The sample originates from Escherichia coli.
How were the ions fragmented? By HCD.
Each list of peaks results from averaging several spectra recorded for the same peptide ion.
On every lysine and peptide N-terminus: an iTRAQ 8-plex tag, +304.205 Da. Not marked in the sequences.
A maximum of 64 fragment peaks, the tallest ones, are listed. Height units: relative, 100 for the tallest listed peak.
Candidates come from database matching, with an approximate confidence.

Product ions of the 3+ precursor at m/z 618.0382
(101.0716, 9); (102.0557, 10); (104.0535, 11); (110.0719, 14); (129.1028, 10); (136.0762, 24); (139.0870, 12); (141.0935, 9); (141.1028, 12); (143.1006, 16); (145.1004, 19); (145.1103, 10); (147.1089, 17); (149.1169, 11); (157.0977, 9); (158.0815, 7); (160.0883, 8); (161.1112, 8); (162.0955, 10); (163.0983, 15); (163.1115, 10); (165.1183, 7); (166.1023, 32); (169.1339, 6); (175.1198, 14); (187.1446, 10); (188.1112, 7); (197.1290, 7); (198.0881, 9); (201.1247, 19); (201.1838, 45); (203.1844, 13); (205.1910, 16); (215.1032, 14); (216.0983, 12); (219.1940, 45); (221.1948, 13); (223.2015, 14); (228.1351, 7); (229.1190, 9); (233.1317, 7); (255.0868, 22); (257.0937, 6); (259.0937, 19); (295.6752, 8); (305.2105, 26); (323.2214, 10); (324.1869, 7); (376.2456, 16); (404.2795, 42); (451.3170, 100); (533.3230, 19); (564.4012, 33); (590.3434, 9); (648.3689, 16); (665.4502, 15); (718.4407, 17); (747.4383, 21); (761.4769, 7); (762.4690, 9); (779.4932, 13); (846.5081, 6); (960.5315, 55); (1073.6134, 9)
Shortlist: {"VEGGVVDLNTLK": 0.99}
Molecular formula: C68[13C]14H142N20[15N]2O25 | Cleavages seen: 8 of 11 | Species: Escherichia coli
Fragment ions: y1+ (451.32), y2+ (564.40), y3+ (665.45), y4+ (779.49), b1+ (404.28), b2+ (533.32), b3+ (590.34), b7+ (960.53), b8+ (1073.61), y4-H2O+ (761.48), y4-NH3+ (762.47), imm E (102.06), tag ion (305.21)